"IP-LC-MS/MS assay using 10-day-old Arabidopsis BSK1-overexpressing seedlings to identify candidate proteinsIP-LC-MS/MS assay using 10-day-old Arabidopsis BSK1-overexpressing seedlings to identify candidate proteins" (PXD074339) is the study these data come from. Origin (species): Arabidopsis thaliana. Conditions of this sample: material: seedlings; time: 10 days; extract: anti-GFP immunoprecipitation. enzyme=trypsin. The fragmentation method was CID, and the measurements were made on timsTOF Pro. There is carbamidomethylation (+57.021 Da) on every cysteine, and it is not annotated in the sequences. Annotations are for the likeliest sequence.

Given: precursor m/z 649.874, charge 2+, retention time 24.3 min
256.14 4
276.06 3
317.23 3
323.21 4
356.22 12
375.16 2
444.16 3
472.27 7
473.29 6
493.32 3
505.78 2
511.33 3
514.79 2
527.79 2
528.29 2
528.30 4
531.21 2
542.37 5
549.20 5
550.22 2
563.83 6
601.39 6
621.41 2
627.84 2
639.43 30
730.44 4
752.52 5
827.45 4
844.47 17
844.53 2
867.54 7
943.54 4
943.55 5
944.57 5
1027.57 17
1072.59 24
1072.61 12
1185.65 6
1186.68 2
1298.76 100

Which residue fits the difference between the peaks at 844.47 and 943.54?
The peaks are 99.07 apart, matching valine (V) with residue mass 99.07.

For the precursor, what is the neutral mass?
From (m/z − 1.00728) × 2 we get 1297.733 Da.

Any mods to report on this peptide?
None to report.

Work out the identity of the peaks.
y4 473.29, y5 601.39, y6 730.44, y7 844.47, y8 943.54, y8^2 472.27, y9 1072.59, y10 1185.65, b3 356.22, y7-17 827.45, y9-18^2 527.79, y9-17^2 528.29, precursor 1298.76

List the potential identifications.
LIEVNEKGQLR (confident, 99%)

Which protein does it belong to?
Polyribonucleotide nucleotidyltransferase 1, chloroplastic (PNP1, Q8GZQ3), residues 817 to 827 (not unique: other genes encoding it, 2).